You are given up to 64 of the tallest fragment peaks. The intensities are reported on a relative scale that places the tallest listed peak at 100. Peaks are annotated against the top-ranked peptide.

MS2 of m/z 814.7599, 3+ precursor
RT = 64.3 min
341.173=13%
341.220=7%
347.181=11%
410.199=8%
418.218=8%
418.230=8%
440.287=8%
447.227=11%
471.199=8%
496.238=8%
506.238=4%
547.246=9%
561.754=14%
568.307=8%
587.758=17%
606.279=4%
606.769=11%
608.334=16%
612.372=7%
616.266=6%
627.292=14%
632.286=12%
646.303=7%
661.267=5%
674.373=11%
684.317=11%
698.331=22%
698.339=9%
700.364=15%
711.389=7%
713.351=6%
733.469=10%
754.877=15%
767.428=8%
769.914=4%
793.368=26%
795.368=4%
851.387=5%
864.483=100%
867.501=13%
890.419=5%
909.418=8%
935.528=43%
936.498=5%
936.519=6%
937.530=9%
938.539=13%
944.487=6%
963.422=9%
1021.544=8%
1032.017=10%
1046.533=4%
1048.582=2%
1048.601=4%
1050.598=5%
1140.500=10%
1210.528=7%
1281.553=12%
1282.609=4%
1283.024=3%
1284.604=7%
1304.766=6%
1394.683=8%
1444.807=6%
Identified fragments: 767.428 y7+ | 864.483 y8+ +P | 935.528 y9+ +A | 1048.601 y10+ +I | 646.303 b7+ | 793.368 b8+ +F | 1210.528 b13+ | 1281.553 b14+ +A | 1394.683 b15+ +I | 1444.807 y15-NH3+ | 963.422 b10-H2O+
Putative peptide: SGSLTEAFGMGTAAIIAPVGSITYK
How sure: 90%
Modifications: none
Chemical formula: C109H176N26O35S
Calculated monoisotopic mass: 2441.2512 Da
Mass error: +2.7 ppm
Matched intensity: 33%
Backbone bonds with an ion: 8 of 24
From protein: Branched-chain-amino-acid transaminase (NEF87_001447, A0ABY6HQJ4)
Organism: Candidatus Lokiarchaeum
Measured neutral mass: 2441.258 Da
Residues the ladder does not order: S1-A7, G9-A13, V19-K25

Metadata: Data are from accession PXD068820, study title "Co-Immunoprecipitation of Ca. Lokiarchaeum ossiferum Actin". Species: Candidatus Lokiarchaeum ossiferum. The sample: material: formaldehyde-crosslinked cell lysate; treatment: IgG beads (control); extract: immunoprecipitation, on-bead digest. Enzyme: trypsin. Source instrument: timsTOF HT.